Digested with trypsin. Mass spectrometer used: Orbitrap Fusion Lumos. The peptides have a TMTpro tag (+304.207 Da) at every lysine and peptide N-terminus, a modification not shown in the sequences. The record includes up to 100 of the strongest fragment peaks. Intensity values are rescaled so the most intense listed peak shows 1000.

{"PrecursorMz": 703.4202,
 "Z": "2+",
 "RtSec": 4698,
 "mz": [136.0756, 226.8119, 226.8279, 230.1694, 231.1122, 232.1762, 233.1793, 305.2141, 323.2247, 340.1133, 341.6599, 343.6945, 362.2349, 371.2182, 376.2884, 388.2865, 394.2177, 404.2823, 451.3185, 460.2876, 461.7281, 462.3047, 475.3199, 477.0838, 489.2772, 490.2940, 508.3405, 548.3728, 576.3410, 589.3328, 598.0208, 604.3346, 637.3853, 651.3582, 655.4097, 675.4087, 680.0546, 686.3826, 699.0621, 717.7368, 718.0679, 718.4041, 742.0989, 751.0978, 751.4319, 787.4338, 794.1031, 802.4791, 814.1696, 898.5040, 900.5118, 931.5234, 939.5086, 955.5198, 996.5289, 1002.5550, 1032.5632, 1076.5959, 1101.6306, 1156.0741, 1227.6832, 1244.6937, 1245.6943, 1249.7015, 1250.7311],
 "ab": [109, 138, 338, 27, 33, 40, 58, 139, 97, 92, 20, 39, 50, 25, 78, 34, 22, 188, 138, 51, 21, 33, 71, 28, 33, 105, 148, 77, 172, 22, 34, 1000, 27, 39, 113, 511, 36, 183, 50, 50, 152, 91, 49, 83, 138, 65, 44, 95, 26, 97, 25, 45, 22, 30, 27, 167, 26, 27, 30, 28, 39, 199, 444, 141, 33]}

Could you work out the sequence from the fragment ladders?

A precursor at m/z 703.4202 with charge 2+ means a neutral mass of 1404.826 Da.

Reading from the C-terminal end, the y series starts at water plus a proton (19.018):
y1 451.3185: +432.3007 = K(+304.21)
y2 508.3405: +57.0220 = G
y3 655.4097: +147.0692 = F
y4 802.4791: +147.0694 = F
y5 931.5234: +129.0443 = E
y6 1002.5550: +71.0316 = A
What remains between the final y ion and the whole peptide (MH+)? 403.28 = V with the terminal +304.21

b-ion series, N-terminus onward, starting at 1.007 (a proton):
b1 404.2823: +403.2750 = V with the terminal +304.21
b2 475.3199: +71.0376 = A
b4 751.4319: +276.1120 = a gap that could be E + F
b5 898.5040: +147.0721 = F
b6 955.5198: +57.0158 = G
From the last b ion to the whole peptide (MH+ - H2O): 432.30 = K(+304.21)

The matched peptide reads VAEFFGK and has a calculated mass of 1404.826 Da.

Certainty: 0.99
Interpreted peaks: b1 at 404.2823, y6 at 1002.5550, y2 at 508.3405, tag ion at 305.2141, y1 at 451.3185, b4 at 751.4319, y3 at 655.4097, b5 at 898.5040, y4 at 802.4791, a1 at 376.2884, b2 at 475.3199, y5 at 931.5234, b6 at 955.5198